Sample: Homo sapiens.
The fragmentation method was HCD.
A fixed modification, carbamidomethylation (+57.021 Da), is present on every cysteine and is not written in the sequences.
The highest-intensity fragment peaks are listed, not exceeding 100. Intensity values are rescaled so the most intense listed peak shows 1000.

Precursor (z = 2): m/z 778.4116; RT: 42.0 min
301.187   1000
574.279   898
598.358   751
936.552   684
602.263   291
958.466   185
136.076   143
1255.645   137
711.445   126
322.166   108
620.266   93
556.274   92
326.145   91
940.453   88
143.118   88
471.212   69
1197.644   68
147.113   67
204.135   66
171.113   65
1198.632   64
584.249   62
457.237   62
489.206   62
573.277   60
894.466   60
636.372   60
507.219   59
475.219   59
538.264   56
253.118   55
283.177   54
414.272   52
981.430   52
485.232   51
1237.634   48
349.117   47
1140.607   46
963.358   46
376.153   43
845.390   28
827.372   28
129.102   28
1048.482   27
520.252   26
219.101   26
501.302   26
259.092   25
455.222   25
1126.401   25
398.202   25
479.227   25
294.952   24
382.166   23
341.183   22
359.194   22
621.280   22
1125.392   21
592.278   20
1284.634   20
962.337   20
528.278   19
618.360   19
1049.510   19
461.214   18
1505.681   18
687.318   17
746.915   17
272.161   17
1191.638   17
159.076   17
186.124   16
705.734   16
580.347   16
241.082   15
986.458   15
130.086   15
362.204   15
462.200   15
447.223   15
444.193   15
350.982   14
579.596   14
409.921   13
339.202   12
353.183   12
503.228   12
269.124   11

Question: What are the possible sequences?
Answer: TGLSGGM[Oxidation]PGALPSLPGK
Confidence in the match: high, 99%

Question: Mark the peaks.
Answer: 129.102 = y1-18; 130.086 = y1-17; 143.118 = int. GL-28; 147.113 = y1; 159.076 = b2; 171.113 = int. GL; 186.124 = y2-18; 204.135 = y2; 272.161 = b3; 283.177 = y3-18; 301.187 = y3; 339.202 = int. PGAL; 341.183 = b4-18; 349.117 = int. SGGM[Oxidation]; 359.194 = b4; 398.202 = b5-18; 414.272 = y4; 455.222 = b6-18; 501.302 = y5; 556.274 = b7-64; 580.347 = y6-18; 592.278 = a7; 598.358 = y6; 602.263 = b7-18; 620.266 = b7; 711.445 = y7; 827.372 = b10-18; 845.390 = b10; 894.466 = b11-64; 936.552 = y10; 940.453 = b11-18; 958.466 = b11; 1140.607 = y12; 1191.638 = b14-64; 1197.644 = y13; 1237.634 = b14-18; 1255.645 = b14

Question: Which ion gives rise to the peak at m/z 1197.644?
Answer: The peak at m/z 1197.644 comes from y13, that is, the last 13 residues (GGMPGALPSLPGK), charge 1+.

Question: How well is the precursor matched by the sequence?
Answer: The m/z should be 778.4111 in theory, so the error is +0.7 ppm.